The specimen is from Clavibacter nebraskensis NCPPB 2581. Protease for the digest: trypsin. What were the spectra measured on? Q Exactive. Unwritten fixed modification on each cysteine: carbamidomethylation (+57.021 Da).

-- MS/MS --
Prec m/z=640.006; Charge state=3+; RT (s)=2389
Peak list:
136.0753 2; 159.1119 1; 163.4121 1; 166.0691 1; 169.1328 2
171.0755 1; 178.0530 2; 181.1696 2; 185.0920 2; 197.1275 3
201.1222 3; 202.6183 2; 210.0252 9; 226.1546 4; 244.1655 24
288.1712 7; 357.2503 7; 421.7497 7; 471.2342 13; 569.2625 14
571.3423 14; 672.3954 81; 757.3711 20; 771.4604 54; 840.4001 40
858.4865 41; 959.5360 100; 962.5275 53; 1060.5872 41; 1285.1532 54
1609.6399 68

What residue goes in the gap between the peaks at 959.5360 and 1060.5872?
It works out to 101.0512, which fits threonine (T) (residue mass 101.0477).

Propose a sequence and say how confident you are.
- VPTESATATTTSVTVDLPK (prob. 0.99)

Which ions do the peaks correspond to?
959.5360 = y9, 672.3954 = y6, 771.4604 = y7, 1060.5872 = y10, 858.4865 = y8, 840.4001 = b9-H2O, 244.1655 = y2, 757.3711 = b8, 571.3423 = y5, 357.2503 = y3, 226.1546 = y2-H2O, 197.1275 = b2, 201.1222 = int(VT), 169.1328 = a2